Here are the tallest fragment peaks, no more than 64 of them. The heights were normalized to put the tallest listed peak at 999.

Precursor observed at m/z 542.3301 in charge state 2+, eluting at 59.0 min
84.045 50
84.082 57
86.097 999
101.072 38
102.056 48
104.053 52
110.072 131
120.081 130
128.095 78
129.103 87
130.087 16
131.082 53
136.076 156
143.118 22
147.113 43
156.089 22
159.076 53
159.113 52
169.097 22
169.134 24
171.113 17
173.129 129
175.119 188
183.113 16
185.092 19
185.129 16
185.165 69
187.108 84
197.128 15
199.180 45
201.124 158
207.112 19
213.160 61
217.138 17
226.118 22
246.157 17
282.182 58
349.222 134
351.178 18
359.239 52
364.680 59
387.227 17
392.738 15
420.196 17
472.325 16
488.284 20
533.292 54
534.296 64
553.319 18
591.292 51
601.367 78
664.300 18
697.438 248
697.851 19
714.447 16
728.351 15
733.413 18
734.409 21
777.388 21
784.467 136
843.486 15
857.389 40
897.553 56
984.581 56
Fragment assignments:
y1 +R 175.119
y2 +A 246.157
y3 +I 359.239
y4 +I 472.325
y6 +PQ 697.438
y6(2+) 349.222
y7 +S 784.467
y7(2+) 392.738
y8 +L 897.553
y9 +S 984.581
b2 +VS 187.108
b4 +LS 387.227
b2-H2O 169.097
b3-H2O 282.182
a2 159.113
internal SL-CO 173.129
internal SL-H2O 183.113
internal SP 185.092
internal IA 185.129
internal SL 201.124
internal PQ 226.118
imm Q-NH3 84.045
imm L/I 86.097
imm Q 101.072
Ranked matches:
  VSLSPQIIAR [high, 99%]
PTMs: none; Calculated mass: 1082.6448 Da; Error: +0.8 ppm; Intensity explained: 59%; Bonds covered: 8 of 9; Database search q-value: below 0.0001; Organism: Paracoccus denitrificans; Order taken from the database: P5-Q6

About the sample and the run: The sample material stems from Paracoccus denitrificans PD1222. The sample: strain: PD1222; material: cells; time: mid-exponential phase; extract: SDS lysate, tryptic peptides (SP3). Peptides were produced with trypsin as the protease. Measurements were performed with Q Exactive as the instrument.